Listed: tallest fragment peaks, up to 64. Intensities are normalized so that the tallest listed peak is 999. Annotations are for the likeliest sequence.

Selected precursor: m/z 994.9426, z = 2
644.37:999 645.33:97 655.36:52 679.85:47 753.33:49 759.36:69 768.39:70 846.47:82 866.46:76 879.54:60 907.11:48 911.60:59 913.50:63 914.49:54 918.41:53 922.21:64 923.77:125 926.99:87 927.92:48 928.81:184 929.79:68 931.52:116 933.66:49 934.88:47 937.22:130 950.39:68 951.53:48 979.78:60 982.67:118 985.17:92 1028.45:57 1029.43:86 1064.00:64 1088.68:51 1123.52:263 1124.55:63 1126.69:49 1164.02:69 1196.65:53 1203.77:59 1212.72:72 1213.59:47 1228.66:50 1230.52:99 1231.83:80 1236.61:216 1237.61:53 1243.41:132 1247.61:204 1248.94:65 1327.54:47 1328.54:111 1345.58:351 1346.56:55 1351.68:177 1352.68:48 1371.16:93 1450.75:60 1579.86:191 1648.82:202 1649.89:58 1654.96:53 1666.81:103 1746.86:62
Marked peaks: y5 = 644.37 | y5 M+1 = 645.33 | b6-H3PO4 = 655.36 | b6 = 753.33 | y6 = 759.36 | b7-H3PO4 = 768.39 | y7 = 846.47 | b7 = 866.46 | b8-H3PO4 = 931.52 | b8 = 1029.43 | y9 = 1123.52 | y9 M+1 = 1124.55 | b10 = 1230.52 | y10 = 1236.61 | y10 M+1 = 1237.61 | b11-H3PO4 = 1247.61 | b11-H2O = 1327.54 | b11-NH3 = 1328.54 | b11 = 1345.58 | b11 M+1 = 1346.56 | y11 = 1351.68 | y11 M+1 = 1352.68 | y12 = 1450.75 | y13 = 1579.86 | y14-H3PO4 = 1648.82 | y14-H3PO4 M+1 = 1649.89 | y14 = 1746.86
Possible peptides:
1. NKS[Phospho]EVDLYNSDPLVC[Carbamidomethyl]R (confidence 99%)
PTMs: phosphorylation on S3 and carbamidomethylation on C15; Matched intensity: 60%; Bonds covered: 10 of 15; From protein: Monoglyceride lipase (Mgll, O35678); Protein positions: 187-202; Species: Mus musculus; Precursor neutral mass: 1987.871 Da; Order not fixed by the main ion series: N1-K2, P12-R16

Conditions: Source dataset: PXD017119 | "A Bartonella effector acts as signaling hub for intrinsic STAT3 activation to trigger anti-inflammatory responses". Sample organism: Mus musculus. Sample conditions: strain: JAWS II; extract: TiO2 phosphopeptide enrichment. These spectra were measured on LTQ Orbitrap Elite. Fragment tolerance: 0.5 m/z.